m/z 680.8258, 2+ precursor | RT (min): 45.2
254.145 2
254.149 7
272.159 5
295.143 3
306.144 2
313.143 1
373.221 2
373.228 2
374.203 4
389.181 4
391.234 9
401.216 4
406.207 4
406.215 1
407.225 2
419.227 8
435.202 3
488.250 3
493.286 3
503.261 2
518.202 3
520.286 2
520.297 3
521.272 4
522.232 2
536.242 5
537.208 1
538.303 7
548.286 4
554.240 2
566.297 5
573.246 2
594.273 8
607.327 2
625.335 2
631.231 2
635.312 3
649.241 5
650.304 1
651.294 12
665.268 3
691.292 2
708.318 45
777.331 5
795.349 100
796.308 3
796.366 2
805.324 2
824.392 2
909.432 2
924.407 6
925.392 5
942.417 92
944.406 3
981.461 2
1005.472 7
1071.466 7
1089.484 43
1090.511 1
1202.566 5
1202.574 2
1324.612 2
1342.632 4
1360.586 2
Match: GTLFFSGGGMQMK
Confidence: near certain
Chemical formula: C60H93N15O17S2
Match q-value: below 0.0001
Observed mass: 1359.637 Da
Ions assigned:
b3-H2O 254.149
b3 272.159
internal-FF 295.143
y3-NH3 389.181
a4 391.234
b4-H2O 401.216
y3 406.215
b4 419.227
y10-H2O++ 536.242
a5 538.303
b5-H2O 548.286
b5 566.297
y5 594.273
b6-H2O 635.312
y6 651.294
y7-NH3 691.292
y7 708.318
y8-H2O 777.331
y8 795.349
b9 824.392
y9-H2O 924.407
y9-NH3 925.392
y9 942.417
y10-H2O 1071.466
y10 1089.484
y11 1202.566

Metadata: Biological source: Chryseobacterium nematophagum. Sample conditions: material: culture supernatant (secreted proteins); genotype: wild type; time: overnight culture; extract: TCA precipitation. The digestion used trypsin. Which instrument? timsTOF HT.